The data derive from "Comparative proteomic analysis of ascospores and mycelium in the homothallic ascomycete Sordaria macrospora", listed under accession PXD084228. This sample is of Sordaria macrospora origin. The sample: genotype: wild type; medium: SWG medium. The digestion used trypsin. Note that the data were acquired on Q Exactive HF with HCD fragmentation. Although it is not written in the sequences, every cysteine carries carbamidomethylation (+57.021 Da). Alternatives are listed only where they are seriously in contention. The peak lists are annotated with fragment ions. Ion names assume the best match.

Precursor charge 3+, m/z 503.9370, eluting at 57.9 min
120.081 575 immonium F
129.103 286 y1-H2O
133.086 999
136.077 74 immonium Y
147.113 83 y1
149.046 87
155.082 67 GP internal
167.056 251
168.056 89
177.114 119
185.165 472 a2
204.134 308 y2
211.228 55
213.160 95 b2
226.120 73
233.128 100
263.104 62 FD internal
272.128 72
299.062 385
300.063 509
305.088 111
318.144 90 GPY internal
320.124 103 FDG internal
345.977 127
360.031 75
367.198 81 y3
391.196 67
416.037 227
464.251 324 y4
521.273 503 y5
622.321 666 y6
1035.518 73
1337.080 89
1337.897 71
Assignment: VLFDGLSGVTGPYGK, probability 0.99
Modifications: none
Chemical formula: C70H108N16O21
Calculated mass: 1508.7875 Da
Precursor mass error: +1.1 ppm
Share of listed intensity explained: 51%
Cleavages seen: 7 of 14
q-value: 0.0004
From protein: Phosphoglucomutase (SMACR_04221, A0A8S8ZTC5)
Residues: 211-225
Species: Sordaria macrospora
Order not shown by the fragments: V1-L2, F3-V9